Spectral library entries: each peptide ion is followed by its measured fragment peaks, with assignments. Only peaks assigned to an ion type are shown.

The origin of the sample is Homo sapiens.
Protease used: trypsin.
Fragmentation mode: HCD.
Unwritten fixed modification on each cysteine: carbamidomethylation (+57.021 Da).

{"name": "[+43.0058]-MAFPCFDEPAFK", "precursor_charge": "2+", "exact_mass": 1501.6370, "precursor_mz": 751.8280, "MZ": [102.055, 120.081, 129.102, 130.086, 133.043, 141.102, 147.059, 147.113, 169.097, 217.133, 218.096, 230.096, 245.128, 246.090, 258.090, 276.170, 280.111, 294.181, 308.105, 316.165, 342.129, 365.163, 365.218, 392.144, 393.159, 405.159, 423.133, 462.271, 520.185, 552.174, 555.750, 573.302, 591.314, 649.228, 706.339, 853.408, 1013.437, 1110.492], "relInt": [2, 26, 13, 6, 3, 3, 7, 10, 7, 4, 100, 9, 2, 79, 17, 2, 2, 15, 2, 6, 3, 3, 4, 2, 18, 8, 6, 47, 16, 3, 2, 9, 8, 13, 5, 11, 11, 18], "label": ["immonium E", "immonium F", "y1-H2O", "y1-NH3", "immonium C(cam)", "int. PA-CO", "a1", "y1", "int. PA", "int. FP-CO", "a2", "int. PC-CO", "int. FP", "b2", "int. PC", "y2-H2O", "int. CF-CO", "y2", "int. CF", "int. AFP", "int. DEP", "a3", "y3", "int. FDE", "b3", "int. FPC", "int. CFD", "y4", "int. PCFD", "int. CFDE", "y9++", "y5-H2O", "y5", "int. PCFDE", "y6", "y7", "y8", "y9"]}
Probability: 0.99

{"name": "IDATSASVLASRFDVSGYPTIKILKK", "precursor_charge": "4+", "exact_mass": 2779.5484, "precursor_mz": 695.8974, "MZ": [120.081, 129.103, 130.087, 136.077, 147.113, 159.077, 173.093, 187.072, 187.109, 201.125, 229.120, 242.187, 270.109, 275.210, 288.119, 294.183, 300.158, 312.195, 388.294, 440.289, 470.833, 483.367, 501.382, 553.374, 629.473, 666.459, 742.565, 922.656, 940.660, 962.062, 962.562, 1018.608, 1068.149, 1111.664, 1160.751, 1190.675], "relInt": [16, 52, 14, 57, 24, 12, 7, 6, 14, 44, 100, 7, 16, 7, 7, 13, 18, 6, 8, 16, 31, 7, 14, 21, 13, 33, 6, 7, 77, 21, 28, 27, 11, 24, 13, 15], "label": ["immonium F", "y1-H2O", "y1-NH3", "immonium Y", "y1", "int. SA", "int. AT", "int. DA", "int. SV", "a2", "b2", "int. IK", "int. DAT-H2O", "y2", "int. DAT", "int. PTI-H2O", "b3", "int. PTI", "y3", "int. PTIK", "y8++", "y4-H2O", "y4", "int. PTIKI", "y5", "int. PTIKIL", "y6", "y8-H2O", "y8", "y17++", "y17++ iso1", "y18++", "y19++", "y20++", "y10", "y22++"]}
Probability: 0.99